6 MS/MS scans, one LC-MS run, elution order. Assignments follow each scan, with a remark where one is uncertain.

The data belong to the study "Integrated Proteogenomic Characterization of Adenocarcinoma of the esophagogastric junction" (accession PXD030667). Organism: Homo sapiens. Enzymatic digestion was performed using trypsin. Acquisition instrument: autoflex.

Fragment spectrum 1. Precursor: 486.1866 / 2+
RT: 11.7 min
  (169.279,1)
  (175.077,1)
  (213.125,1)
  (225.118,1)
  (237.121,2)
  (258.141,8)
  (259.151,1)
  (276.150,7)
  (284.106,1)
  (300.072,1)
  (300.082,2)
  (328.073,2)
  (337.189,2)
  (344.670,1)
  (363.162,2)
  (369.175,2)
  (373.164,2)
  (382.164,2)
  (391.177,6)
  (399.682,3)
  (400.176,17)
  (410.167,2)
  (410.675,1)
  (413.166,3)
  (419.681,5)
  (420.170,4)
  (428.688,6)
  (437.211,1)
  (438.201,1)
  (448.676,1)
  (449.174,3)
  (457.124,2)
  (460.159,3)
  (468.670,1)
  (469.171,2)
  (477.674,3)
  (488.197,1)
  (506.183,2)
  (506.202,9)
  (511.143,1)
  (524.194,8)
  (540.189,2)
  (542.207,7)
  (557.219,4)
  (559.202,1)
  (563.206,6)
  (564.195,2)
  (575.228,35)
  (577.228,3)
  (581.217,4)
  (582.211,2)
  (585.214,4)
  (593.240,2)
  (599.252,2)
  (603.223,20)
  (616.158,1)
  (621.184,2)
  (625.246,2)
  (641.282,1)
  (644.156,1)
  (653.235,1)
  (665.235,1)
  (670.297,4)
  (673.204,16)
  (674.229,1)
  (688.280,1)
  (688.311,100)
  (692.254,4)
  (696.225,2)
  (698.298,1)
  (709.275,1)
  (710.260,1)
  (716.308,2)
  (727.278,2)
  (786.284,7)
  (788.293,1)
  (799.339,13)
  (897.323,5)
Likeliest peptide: GQLS(ph)DDEK (confidence 0.99)
Marked peaks: y2 at 276.15; y3 at 391.18; y4 at 506.20; y5 at 673.20; y6 at 786.28; b6 at 696.23; y2-H2O at 258.14; y3-H2O at 373.16; y4-H2O at 488.20; y5-H3PO4 at 575.23; y6-H3PO4 at 688.31; y7-NH3 at 897.32; y7-H2O++ at 448.68; b7-H3PO4 at 727.28; prec-NH3++ at 477.67; int LS(ph)DD at 511.14

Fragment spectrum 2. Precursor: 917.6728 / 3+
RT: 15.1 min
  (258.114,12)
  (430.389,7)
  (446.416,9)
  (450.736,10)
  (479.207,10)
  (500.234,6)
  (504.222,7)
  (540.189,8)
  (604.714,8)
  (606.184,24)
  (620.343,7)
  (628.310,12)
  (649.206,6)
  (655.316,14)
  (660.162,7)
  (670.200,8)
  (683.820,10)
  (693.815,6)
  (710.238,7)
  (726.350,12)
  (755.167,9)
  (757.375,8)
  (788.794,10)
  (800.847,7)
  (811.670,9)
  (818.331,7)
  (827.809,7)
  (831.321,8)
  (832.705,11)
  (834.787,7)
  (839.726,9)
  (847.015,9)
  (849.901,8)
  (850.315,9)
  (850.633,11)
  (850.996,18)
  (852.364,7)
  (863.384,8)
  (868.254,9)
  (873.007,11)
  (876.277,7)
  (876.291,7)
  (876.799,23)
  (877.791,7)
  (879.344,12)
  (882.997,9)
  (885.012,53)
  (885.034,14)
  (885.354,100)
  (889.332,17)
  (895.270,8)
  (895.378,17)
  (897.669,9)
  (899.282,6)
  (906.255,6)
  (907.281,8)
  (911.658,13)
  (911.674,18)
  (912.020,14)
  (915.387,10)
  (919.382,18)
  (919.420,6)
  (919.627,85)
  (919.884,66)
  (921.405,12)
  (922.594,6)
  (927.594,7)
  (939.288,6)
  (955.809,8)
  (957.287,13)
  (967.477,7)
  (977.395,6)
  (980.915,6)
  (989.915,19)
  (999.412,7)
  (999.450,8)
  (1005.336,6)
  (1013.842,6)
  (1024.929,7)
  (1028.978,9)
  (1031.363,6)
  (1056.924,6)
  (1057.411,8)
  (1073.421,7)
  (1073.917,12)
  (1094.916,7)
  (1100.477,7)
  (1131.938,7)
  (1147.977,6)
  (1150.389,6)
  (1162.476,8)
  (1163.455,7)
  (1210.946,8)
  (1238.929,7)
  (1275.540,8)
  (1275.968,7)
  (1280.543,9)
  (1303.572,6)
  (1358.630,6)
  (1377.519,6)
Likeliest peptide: SDGAC(cam)DS(ph)PSSDKENSS(ph)QIAQDHQK (confidence 0.35) / SDGAC(cam)DS(ph)PSSDKENS(ph)SQIAQDHQK (confidence 0.25) / SDGAC(cam)DS(ph)PSS(ph)DKENSSQIAQDHQK (confidence 0.10) / SDGAC(cam)DS(ph)PS(ph)SDKENSSQIAQDHQK (confidence 0.10)
The site of the modification is ambiguous.
Marked peaks (first sequence): y5 at 655.32; y6 at 726.35; y8 at 967.48; y17++ at 989.92; y18++ at 1073.42; y20++ at 1210.95; b6 at 606.18; b22++ at 1238.93; y12-H3PO4++ at 683.82; y17-H2O++ at 980.92; b7-H2O at 755.17; prec-H3PO4+++ at 885.01; prec-H2O+++ at 911.67; prec-NH3+++ at 912.02; prec-H3PO4+++ isotope at 885.35; y18++ isotope at 1073.92

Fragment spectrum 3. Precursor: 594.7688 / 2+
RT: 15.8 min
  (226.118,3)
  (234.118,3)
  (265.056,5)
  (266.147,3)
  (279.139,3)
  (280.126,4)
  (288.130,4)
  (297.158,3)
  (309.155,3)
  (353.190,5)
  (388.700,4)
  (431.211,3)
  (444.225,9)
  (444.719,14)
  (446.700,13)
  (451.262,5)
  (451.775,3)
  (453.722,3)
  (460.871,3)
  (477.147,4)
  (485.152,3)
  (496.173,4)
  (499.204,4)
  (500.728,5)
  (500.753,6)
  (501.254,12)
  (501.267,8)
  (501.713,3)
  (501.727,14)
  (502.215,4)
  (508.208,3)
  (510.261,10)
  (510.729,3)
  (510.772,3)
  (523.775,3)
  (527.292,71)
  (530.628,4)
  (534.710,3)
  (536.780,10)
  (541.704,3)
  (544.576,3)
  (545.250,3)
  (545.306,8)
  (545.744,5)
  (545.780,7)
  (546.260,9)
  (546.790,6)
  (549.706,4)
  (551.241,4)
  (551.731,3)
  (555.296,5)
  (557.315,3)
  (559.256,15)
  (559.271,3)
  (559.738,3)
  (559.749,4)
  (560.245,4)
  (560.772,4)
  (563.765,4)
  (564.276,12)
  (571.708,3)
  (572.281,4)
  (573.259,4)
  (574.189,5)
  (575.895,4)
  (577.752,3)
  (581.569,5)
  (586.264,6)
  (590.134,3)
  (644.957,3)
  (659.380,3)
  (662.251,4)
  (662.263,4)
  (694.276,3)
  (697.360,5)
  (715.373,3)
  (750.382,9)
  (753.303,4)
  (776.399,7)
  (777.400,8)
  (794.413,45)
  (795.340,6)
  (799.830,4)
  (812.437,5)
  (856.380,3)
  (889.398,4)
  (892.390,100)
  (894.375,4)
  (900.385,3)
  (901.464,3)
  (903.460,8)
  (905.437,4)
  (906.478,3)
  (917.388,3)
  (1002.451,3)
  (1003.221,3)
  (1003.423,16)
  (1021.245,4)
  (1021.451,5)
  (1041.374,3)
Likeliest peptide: APQPTS(ph)PPASR (confidence 0.70) / APQPT(ph)SPPASR (confidence 0.25)
The site of the modification is ambiguous.
Marked peaks (first sequence): y5 at 527.29; y7 at 795.34; y8 at 892.39; y8++ at 446.70; y9++ at 510.73; y10++ at 559.26; b3 at 297.16; b6 at 662.25; y5-NH3 at 510.26; y7-H3PO4 at 697.36; y8-H3PO4 at 794.41; y9-H2O at 1002.45; y9-NH3 at 1003.42; y9-H2O++ at 501.73; y9-NH3++ at 502.22; b3-NH3 at 280.13; b6-H3PO4 at 564.28; prec-H3PO4++ at 545.78; prec-NH3++ at 586.26; int PQ at 226.12; int S(ph)P at 265.06

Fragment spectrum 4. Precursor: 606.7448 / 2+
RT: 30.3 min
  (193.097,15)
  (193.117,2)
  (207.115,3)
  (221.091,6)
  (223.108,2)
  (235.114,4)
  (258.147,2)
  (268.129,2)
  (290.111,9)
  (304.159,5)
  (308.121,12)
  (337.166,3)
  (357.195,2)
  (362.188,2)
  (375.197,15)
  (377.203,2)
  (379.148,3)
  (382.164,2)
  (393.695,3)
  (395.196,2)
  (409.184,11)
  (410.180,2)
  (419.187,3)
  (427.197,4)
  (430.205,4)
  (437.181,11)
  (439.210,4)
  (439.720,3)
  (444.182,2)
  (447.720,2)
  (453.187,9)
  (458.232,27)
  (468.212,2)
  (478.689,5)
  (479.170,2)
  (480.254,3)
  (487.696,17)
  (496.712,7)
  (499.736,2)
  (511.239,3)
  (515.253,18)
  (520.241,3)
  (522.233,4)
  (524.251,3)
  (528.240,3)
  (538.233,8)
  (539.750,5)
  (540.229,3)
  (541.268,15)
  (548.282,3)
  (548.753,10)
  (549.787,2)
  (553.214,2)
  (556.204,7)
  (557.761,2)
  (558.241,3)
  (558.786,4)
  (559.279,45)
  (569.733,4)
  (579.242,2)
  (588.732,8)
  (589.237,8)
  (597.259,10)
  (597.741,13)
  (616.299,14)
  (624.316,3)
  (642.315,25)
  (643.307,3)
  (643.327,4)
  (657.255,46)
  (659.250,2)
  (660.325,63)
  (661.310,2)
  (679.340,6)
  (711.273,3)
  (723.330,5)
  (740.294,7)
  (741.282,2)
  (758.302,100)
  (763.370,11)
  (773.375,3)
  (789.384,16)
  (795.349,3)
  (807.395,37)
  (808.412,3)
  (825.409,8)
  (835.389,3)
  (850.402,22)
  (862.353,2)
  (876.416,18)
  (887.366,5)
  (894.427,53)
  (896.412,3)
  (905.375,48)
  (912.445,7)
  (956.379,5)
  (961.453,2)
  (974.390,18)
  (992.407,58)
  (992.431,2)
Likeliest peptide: GYSFTTT(ph)AER (confidence 0.99)
Marked peaks: y2 at 304.16; y3 at 375.20; y4 at 556.20; y5 at 657.26; y6 at 758.30; y7 at 905.38; y7++ at 453.19; y8 at 992.41; y8++ at 496.71; b2 at 221.09; b3 at 308.12; y4-H3PO4 at 458.23; y5-H3PO4 at 559.28; y6-H3PO4 at 660.33; y6-H2O at 740.29; y6-NH3 at 741.28; y7-H3PO4 at 807.40; y7-H2O at 887.37; y7-H2O++ at 444.18; y8-H3PO4 at 894.43; y8-H2O at 974.39; y8-H3PO4++ at 447.72; y8-H2O++ at 487.70; b3-H2O at 290.11; b4-H2O at 437.18; b5-H2O at 538.23; a2 at 193.10; prec-H3PO4++ at 557.76; prec-H2O++ at 597.74

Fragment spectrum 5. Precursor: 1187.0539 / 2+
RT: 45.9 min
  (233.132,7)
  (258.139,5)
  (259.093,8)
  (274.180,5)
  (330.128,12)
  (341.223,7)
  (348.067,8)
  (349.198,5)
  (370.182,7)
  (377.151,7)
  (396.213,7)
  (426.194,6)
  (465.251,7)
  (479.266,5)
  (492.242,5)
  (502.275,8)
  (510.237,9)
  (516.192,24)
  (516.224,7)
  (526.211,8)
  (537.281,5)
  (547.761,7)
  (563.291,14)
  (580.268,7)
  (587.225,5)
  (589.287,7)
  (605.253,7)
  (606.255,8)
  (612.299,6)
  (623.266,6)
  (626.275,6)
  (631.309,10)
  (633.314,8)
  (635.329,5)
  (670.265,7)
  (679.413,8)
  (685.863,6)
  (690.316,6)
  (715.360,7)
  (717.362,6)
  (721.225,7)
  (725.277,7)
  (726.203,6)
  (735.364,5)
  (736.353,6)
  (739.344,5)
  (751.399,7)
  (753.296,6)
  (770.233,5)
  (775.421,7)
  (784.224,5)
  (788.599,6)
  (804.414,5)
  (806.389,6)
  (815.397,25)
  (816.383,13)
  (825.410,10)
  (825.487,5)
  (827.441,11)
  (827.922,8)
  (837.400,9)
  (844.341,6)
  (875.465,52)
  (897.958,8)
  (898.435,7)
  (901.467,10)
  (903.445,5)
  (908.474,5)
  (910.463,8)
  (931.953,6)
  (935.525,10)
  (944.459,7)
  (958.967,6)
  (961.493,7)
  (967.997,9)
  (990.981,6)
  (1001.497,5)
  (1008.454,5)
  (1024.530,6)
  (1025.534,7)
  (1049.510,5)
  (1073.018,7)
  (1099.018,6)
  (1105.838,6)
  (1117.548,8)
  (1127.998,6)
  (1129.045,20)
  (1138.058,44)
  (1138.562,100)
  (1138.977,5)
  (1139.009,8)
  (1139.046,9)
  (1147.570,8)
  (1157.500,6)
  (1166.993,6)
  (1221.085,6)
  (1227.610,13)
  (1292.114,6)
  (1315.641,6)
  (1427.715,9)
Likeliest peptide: (ac)-ADLDS(ph)PPKLSGVQQPSEGVGGGR (confidence 0.90)
Marked peaks: y6 at 502.28; y7 at 631.31; y9 at 815.40; y13 at 1227.61; y15 at 1427.72; y18++ at 875.47; y19++ at 958.97; y21++ at 1073.02; b5-H3PO4 at 526.21; b6-H3PO4 at 623.27; b9-H3PO4 at 961.49; prec-H3PO4++ at 1138.06; prec-H3PO4++ isotope at 1138.56

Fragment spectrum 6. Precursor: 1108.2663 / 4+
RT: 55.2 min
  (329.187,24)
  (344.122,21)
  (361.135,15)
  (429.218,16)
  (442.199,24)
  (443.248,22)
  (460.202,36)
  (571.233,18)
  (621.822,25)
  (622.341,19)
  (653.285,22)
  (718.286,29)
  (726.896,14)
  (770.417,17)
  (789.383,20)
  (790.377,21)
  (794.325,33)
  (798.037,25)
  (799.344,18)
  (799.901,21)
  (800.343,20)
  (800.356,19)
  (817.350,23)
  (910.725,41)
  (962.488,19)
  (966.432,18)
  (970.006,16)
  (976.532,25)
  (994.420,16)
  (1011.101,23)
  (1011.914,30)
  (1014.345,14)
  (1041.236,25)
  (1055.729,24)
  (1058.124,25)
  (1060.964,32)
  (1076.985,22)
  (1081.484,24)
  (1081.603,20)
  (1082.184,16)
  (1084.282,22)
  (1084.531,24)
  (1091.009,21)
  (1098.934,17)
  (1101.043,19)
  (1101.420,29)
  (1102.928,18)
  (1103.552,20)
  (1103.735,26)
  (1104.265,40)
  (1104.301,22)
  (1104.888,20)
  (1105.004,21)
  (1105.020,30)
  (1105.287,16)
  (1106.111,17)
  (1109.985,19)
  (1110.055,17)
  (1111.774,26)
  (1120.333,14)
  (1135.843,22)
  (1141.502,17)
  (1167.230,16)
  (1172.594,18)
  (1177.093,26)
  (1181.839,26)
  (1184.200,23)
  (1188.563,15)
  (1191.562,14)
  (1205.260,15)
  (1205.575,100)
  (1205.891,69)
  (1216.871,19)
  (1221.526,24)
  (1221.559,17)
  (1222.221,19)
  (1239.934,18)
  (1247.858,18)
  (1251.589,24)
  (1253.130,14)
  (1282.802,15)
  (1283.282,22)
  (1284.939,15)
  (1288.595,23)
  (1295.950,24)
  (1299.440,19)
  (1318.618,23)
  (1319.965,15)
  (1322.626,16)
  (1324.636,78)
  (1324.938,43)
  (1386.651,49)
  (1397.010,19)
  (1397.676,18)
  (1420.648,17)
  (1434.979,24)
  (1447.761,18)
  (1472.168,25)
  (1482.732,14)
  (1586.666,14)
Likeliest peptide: SGESVEEVPLYGNLHY(ph)LQTGRLSQDPEPDQQDPTLGGPAR (confidence 0.30) / SGESVEEVPLY(ph)GNLHYLQTGRLSQDPEPDQQDPTLGGPAR (confidence 0.25)
The site of the modification is ambiguous.
Marked peaks (first sequence): y15++ at 789.38; y32+++ at 1205.26; b4 at 361.14; b5 at 460.20; b7 at 718.29; b8 at 817.35; b21++ at 1205.58; b32+++ at 1221.56; b5-H2O at 442.20; b6-H2O at 571.23; b8-H2O at 799.34